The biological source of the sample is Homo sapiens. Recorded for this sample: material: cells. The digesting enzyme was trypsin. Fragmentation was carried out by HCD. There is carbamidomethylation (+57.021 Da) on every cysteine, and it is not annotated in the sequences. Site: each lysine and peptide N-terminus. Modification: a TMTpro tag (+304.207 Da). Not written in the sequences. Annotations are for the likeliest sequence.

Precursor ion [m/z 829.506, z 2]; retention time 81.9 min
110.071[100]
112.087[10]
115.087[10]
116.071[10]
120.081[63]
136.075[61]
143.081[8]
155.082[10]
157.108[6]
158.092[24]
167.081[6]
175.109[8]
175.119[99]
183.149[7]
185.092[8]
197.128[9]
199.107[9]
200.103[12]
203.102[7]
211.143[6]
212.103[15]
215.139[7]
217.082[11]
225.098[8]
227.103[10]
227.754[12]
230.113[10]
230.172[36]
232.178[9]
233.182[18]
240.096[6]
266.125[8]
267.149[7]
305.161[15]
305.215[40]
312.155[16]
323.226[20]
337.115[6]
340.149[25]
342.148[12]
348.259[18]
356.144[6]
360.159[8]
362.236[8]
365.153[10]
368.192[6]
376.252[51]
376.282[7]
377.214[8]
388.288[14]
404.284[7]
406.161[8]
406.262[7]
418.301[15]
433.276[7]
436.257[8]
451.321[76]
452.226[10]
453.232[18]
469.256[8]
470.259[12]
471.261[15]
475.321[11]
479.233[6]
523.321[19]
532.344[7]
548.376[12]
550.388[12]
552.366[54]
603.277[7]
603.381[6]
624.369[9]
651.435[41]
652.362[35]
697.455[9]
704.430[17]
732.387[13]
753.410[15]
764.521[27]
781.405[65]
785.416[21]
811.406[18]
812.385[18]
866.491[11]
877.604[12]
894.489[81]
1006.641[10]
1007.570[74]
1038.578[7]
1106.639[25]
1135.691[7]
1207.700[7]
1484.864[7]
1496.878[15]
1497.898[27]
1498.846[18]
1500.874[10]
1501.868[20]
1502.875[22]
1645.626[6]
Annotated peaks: y1 +K 451.321; y2 +T 552.366; y3 +V 651.435; y4 +L 764.521; y5 +L 877.604; y6 +E 1006.641; y7 +E 1135.691; b1 +A 376.252; b2 +F 523.321; b3 +E 652.362; b4 +E 781.405; b5 +L 894.489; b6 +L 1007.570; b7 +V 1106.639; b8 +T 1207.700; a1 348.259; a3 624.369; a4 753.410; a5 866.491; int(FEE) 406.161; imm(F) 120.081; intact tag 305.215
Match: AFEELLVTK
Reliability: near certain
PTMs: only the fixed ones; Formula: C65[13C]14H130N12[15N]4O21; Explained intensity: 40%; Backbone bonds with an ion: 8 of 8; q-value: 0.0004; Precursor neutral mass: 1656.997 Da